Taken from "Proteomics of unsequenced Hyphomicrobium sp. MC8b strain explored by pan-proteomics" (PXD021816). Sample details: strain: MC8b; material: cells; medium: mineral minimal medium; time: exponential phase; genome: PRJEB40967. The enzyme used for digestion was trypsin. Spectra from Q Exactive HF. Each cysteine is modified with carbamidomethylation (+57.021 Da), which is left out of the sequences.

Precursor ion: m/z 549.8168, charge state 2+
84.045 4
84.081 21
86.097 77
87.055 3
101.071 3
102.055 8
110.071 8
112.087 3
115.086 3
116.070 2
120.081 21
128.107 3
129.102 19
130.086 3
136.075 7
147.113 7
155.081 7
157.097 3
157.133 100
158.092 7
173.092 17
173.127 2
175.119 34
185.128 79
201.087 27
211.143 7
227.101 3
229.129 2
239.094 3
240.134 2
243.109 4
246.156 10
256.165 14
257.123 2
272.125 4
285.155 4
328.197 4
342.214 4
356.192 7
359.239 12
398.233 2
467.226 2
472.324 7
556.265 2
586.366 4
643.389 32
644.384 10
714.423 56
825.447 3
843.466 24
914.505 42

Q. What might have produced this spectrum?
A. ALAEAGNIIAR
Confidence in the match: 99%

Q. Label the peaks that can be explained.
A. imm. E-H2O = 84.045, imm. L/I = 86.097, imm. N = 87.055, imm. E = 102.055, imm. R-NH3 = 112.087, a2+ = 157.133, y1-NH3+ = 158.092, int AE-CO = 173.092, y1+ = 175.119, b2+ = 185.128, int AE = 201.087, y2-NH3+ = 229.129, int AGN = 243.109, y2+ = 246.156, b3+ = 256.165, int AEA = 272.125, int GNI = 285.155, y3-NH3+ = 342.214, int AGNI = 356.192, y3+ = 359.239, y4+ = 472.324, y5+ = 586.366, y6+ = 643.389, y7+ = 714.423, y8+ = 843.466, y9+ = 914.505

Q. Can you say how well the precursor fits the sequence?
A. Calculated m/z: 549.8169; error: -0.2 ppm.

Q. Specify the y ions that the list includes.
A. y1, y2, y3, y4, y5, y6, y7, y8 and y9.